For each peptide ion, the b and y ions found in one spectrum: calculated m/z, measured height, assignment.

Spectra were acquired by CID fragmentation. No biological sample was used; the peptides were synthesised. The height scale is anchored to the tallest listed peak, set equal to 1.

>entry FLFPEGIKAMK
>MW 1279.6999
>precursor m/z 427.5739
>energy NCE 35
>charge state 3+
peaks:
147.113 | 0.002 = y(1); 175.099 | 0.001 = y(3)(2+); 261.160 | 0.114 = b(2); 278.153 | 0.001 = y(2)
324.199 | 0.015 = y(6)(2+); 349.190 | 0.002 = y(3); 388.720 | 0.003 = y(7)(2+); 408.228 | 0.014 = b(3)
437.247 | 0.064 = y(8)(2+); 477.285 | 0.002 = y(4); 502.284 | 0.029 = b(9)(2+); 505.281 | 0.001 = b(4)
510.781 | 1.000 = y(9)(2+); 567.323 | 0.047 = y(10)(2+); 567.804 | 0.043 = b(10)(2+); 590.369 | 0.001 = y(5)
634.324 | 0.003 = b(5); 647.391 | 0.003 = y(6); 691.345 | 0.001 = b(6); 776.433 | 0.001 = y(7)
804.429 | 0.001 = b(7); 873.486 | 0.002 = y(8); 932.524 | 0.001 = b(8); 1003.561 | 0.001 = b(9)
END

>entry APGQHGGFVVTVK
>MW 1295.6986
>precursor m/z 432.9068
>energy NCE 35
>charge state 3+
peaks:
147.113 | 0.017 = y(1); 169.097 | 0.053 = b(2); 174.118 | 0.001 = y(3)(2+); 223.652 | 0.011 = y(4)(2+)
226.119 | 0.002 = b(3); 246.122 | 0.024 = b(5)(2+); 246.181 | 0.024 = y(2); 273.186 | 0.008 = y(5)(2+)
274.632 | 0.018 = b(6)(2+); 303.143 | 0.012 = b(7)(2+); 347.229 | 0.055 = y(3); 354.177 | 0.007 = b(4)
376.677 | 0.055 = b(8)(2+); 403.742 | 0.044 = y(8)(2+); 426.212 | 0.055 = b(9)(2+); 446.297 | 0.085 = y(4)
472.272 | 0.058 = y(9)(2+); 475.746 | 0.010 = b(10)(2+); 491.236 | 0.034 = b(5); 526.270 | 0.013 = b(11)(2+)
536.301 | 0.011 = y(10)(2+); 545.366 | 0.052 = y(5); 548.258 | 0.008 = b(6); 564.812 | 1.000 = y(11)(2+)
605.279 | 0.021 = b(7); 613.338 | 0.565 = y(12)(2+); 692.434 | 0.015 = y(6); 749.456 | 0.015 = y(7)
752.347 | 0.013 = b(8); 806.477 | 0.035 = y(8); 851.416 | 0.005 = b(9); 943.536 | 0.006 = y(9)
950.484 | 0.003 = b(10); 1051.532 | 0.001 = b(11)
END

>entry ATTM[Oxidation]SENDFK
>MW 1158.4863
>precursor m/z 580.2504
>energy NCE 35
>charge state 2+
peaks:
173.092 | 0.012 = b(2); 274.140 | 0.017 = b(3); 294.181 | 0.360 = y(2); 326.650 | 0.003 = y(5)(2+)
370.167 | 0.011 = y(6)(2+); 409.208 | 0.074 = y(3); 421.175 | 0.066 = b(4); 443.684 | 0.056 = y(7)(2+)
494.208 | 1.000 = y(8)(2+); 508.207 | 0.029 = b(5); 523.251 | 0.179 = y(4); 544.732 | 0.234 = y(9)(2+)
637.250 | 0.029 = b(6); 652.294 | 0.110 = y(5); 739.326 | 0.561 = y(6); 751.293 | 0.041 = b(7)
866.320 | 0.316 = b(8); 886.361 | 0.285 = y(7); 987.409 | 0.195 = y(8); 1013.388 | 0.054 = b(9)
1088.456 | 0.002 = y(9)
END

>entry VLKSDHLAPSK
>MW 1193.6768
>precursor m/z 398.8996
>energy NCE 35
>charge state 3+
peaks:
147.113 | 0.025 = y(1); 166.102 | 0.001 = y(3)(2+); 171.131 | 0.001 = b(3)(2+); 213.160 | 0.114 = b(2)
234.145 | 0.015 = y(2); 258.163 | 0.010 = y(5)(2+); 272.160 | 0.003 = b(5)(2+); 326.692 | 0.151 = y(6)(2+)
331.198 | 0.167 = y(3); 340.690 | 0.123 = b(6)(2+); 384.206 | 0.035 = y(7)(2+); 402.235 | 0.018 = y(4)
427.722 | 0.119 = y(8)(2+); 428.287 | 0.119 = b(4); 432.751 | 0.036 = b(8)(2+); 481.277 | 0.010 = b(9)(2+)
491.769 | 1.000 = y(9)(2+); 515.319 | 0.130 = y(5); 524.793 | 0.075 = b(10)(2+); 543.314 | 0.024 = b(5)
548.311 | 0.209 = y(10)(2+); 652.378 | 0.074 = y(6); 680.373 | 0.043 = b(6); 767.405 | 0.008 = y(7)
793.457 | 0.006 = b(7); 854.437 | 0.040 = y(8); 864.494 | 0.018 = b(8); 961.547 | 0.001 = b(9)
END

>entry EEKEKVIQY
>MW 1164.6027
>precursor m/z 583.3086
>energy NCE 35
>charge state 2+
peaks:
182.081 | 0.133 = y(1); 259.092 | 0.079 = b(2); 310.140 | 0.742 = y(2); 325.697 | 0.001 = y(5)(2+)
372.200 | 0.003 = b(6)(2+); 387.187 | 0.063 = b(3); 423.224 | 0.380 = y(3); 428.742 | 0.017 = b(7)(2+)
454.266 | 1.000 = y(7)(2+); 492.772 | 0.808 = b(8)(2+); 516.230 | 0.166 = b(4); 518.787 | 0.983 = y(8)(2+)
522.292 | 0.131 = y(4); 644.325 | 0.082 = b(5); 650.387 | 0.449 = y(5); 743.393 | 0.245 = b(6)
779.430 | 0.601 = y(6); 856.477 | 0.708 = b(7); 907.525 | 0.233 = y(7); 984.536 | 0.101 = b(8)
1036.567 | 0.007 = y(8)
END

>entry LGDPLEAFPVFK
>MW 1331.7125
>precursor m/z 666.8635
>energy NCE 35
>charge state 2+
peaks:
286.140 | 0.089 = b(3); 294.181 | 0.055 = y(2); 383.193 | 0.026 = b(4); 393.250 | 0.013 = y(3)
475.771 | 0.006 = y(8)(2+); 490.302 | 0.389 = y(4); 496.277 | 0.122 = b(5); 524.297 | 1.000 = y(9)(2+)
581.811 | 0.288 = y(10)(2+); 610.322 | 0.015 = y(11)(2+); 625.319 | 0.251 = b(6); 637.371 | 0.317 = y(5)
696.356 | 0.214 = b(7); 708.408 | 0.357 = y(6); 837.451 | 0.324 = y(7); 843.425 | 0.309 = b(8)
940.477 | 0.008 = b(9); 950.535 | 0.084 = y(8); 1039.546 | 0.065 = b(10); 1047.587 | 0.338 = y(9)
1162.614 | 0.047 = y(10); 1186.614 | 0.058 = b(11); 1219.636 | 0.037 = y(11)
END

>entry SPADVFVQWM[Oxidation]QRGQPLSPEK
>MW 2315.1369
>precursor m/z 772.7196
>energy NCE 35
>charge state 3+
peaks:
256.129 | 0.023 = b(3); 276.155 | 0.002 = y(2); 287.166 | 0.001 = y(5)(2+); 335.692 | 0.004 = y(6)(2+)
371.156 | 0.073 = b(4); 373.208 | 0.052 = y(3); 428.232 | 0.004 = y(8)(2+); 460.240 | 0.030 = y(4)
470.225 | 0.085 = b(5); 506.283 | 0.020 = y(9)(2+); 570.312 | 0.040 = y(10)(2+); 573.324 | 0.010 = y(5)
617.293 | 0.053 = b(6); 643.830 | 0.104 = y(11)(2+); 670.377 | 0.120 = y(6); 716.361 | 0.128 = b(7)
731.351 | 0.051 = b(12)(2+); 736.869 | 0.252 = y(12)(2+); 759.862 | 0.028 = b(13)(2+); 798.436 | 0.011 = y(7)
800.899 | 0.148 = y(13)(2+); 823.891 | 0.106 = b(14)(2+); 844.420 | 0.043 = b(8); 850.433 | 0.392 = y(14)(2+)
855.457 | 0.036 = y(8); 872.417 | 0.013 = b(15)(2+); 923.967 | 1.000 = y(15)(2+); 928.959 | 0.026 = b(16)(2+)
972.475 | 0.072 = b(17)(2+); 973.501 | 0.359 = y(16)(2+); 1011.558 | 0.006 = y(9); 1031.015 | 0.410 = y(17)(2+)
1066.533 | 0.363 = y(18)(2+); 1085.523 | 0.023 = b(19)(2+); 1115.060 | 0.009 = y(19)(2+); 1139.617 | 0.003 = y(10)
1177.535 | 0.018 = b(10); 1286.652 | 0.001 = y(11); 1305.593 | 0.006 = b(11); 1600.790 | 0.001 = y(13)
1646.774 | 0.003 = b(14)
END

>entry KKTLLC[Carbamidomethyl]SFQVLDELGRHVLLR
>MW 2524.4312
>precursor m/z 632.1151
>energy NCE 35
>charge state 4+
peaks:
195.476 | 0.011 = b(5)(3+); 201.147 | 0.021 = y(3)(2+); 213.143 | 0.026 = y(5)(3+); 236.168 | 0.011 = b(4)(2+)
248.819 | 0.016 = b(6)(3+); 257.197 | 0.029 = b(2); 265.177 | 0.010 = y(6)(3+); 277.830 | 0.017 = b(7)(3+)
284.184 | 0.022 = y(7)(3+); 288.203 | 0.125 = y(2); 319.211 | 0.033 = y(5)(2+); 358.245 | 0.049 = b(3)
364.893 | 0.046 = y(9)(3+); 369.539 | 0.052 = b(9)(3+); 372.725 | 0.065 = b(6)(2+); 397.261 | 0.055 = y(6)(2+)
401.287 | 0.079 = y(3); 402.562 | 0.034 = b(10)(3+); 403.235 | 0.074 = y(10)(3+); 416.241 | 0.085 = b(7)(2+)
440.257 | 0.055 = b(11)(3+); 440.930 | 0.079 = y(11)(3+); 471.329 | 0.096 = b(4); 478.599 | 0.050 = b(12)(3+)
482.314 | 0.195 = y(8)(2+); 489.776 | 0.092 = b(8)(2+); 500.355 | 0.133 = y(4); 516.639 | 0.141 = y(13)(3+)
546.835 | 0.336 = y(9)(2+); 559.308 | 0.324 = b(14)(3+); 565.662 | 0.167 = y(14)(3+); 578.315 | 0.139 = b(15)(3+)
584.413 | 0.205 = b(5); 594.672 | 0.293 = y(15)(3+); 603.339 | 0.503 = b(10)(2+); 604.349 | 1.000 = y(10)(2+)
637.414 | 0.057 = y(5); 659.881 | 0.106 = b(11)(2+); 660.891 | 0.644 = y(11)(2+); 676.035 | 0.101 = b(17)(3+)
685.710 | 0.105 = y(17)(3+); 710.425 | 0.788 = y(12)(2+); 717.395 | 0.167 = b(12)(2+); 723.405 | 0.116 = y(18)(3+)
744.444 | 0.152 = b(6); 746.752 | 0.154 = b(19)(3+); 757.088 | 0.232 = y(19)(3+); 774.454 | 0.584 = y(13)(2+)
784.447 | 0.179 = b(20)(3+); 793.516 | 0.183 = y(6); 831.476 | 0.109 = b(7); 838.458 | 0.113 = b(14)(2+)
847.989 | 0.256 = y(14)(2+); 850.537 | 0.082 = y(7); 891.505 | 0.286 = y(15)(2+); 963.621 | 0.037 = y(8)
971.520 | 0.092 = y(16)(2+); 978.544 | 0.051 = b(8); 1013.549 | 0.027 = b(17)(2+); 1084.604 | 0.023 = y(18)(2+)
1092.664 | 0.039 = y(9); 1106.603 | 0.035 = b(9); 1176.167 | 0.004 = b(20)(2+); 1199.175 | 0.001 = y(20)(2+)
1433.782 | 0.002 = b(12)
END